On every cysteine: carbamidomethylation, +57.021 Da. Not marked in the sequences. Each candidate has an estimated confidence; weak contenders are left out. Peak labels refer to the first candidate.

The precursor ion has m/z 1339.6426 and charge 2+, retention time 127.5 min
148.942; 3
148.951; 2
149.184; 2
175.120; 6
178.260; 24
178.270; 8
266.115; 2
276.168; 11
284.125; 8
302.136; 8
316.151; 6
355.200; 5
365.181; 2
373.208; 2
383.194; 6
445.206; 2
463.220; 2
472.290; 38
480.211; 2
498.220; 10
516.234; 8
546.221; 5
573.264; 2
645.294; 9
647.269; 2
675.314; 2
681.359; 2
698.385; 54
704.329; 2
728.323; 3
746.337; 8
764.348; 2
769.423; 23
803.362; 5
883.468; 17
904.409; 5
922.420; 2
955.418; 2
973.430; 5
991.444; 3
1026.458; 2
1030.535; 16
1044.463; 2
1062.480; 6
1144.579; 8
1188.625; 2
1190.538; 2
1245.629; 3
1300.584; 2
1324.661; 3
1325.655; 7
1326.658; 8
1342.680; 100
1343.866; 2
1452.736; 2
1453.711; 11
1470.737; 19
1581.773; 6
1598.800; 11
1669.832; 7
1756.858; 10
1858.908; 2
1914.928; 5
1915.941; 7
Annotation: y1 175.12 | y2 276.17 | b3-H2O 284.13 | b3 302.14 | int(TVD) 316.15 | b4-H2O 383.19 | int(TVDF) 463.22 | y4 472.29 | b5-H2O 498.22 | b5 516.23 | b6-H2O 645.29 | y6-NH3 681.36 | y6 698.39 | b7-H2O 746.34 | b7 764.35 | y7 769.42 | b8-H2O 803.36 | y8 883.47 | b9-H2O 904.41 | b9 922.42 | b10-H2O 991.44 | y9 1030.54 | b11-H2O 1062.48 | y10 1144.58 | b12-H2O 1190.54 | y11 1245.63 | y12-H2O 1324.66 | y12-NH3 1325.66 | y12-NH3 M+1 1326.66 | y12 1342.68 | y13-H2O 1452.74 | y13-NH3 1453.71 | y13 1470.74 | y14-NH3 1581.77 | y14 1598.80 | y15 1669.83 | y16 1756.86 | y18 1914.93 | y18 M+1 1915.94
Best match: EATVDFTGTSAQQPTNFNAPEPVTR (prob. 0.99)
Mods: none
Elemental formula: C115H176N32O42
Error: +3.2 ppm
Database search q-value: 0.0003
Protein match: Probable N-methylhydantoinase (ATP-hydrolyzing)/5-oxoprolinase protein (RHE_PE00300, Q2K0U1)
Organism: Rhizobium etli

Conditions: The sample originates from Rhizobium etli CFN 42. Sample details: strain: CFN42; material: bacteroids from root nodules; setting: symbiosis with Phaseolus vulgaris; time: 18 days post-inoculation. The proteins underwent trypsin digestion. The spectra come from LTQ, and fragmentation was by HCD.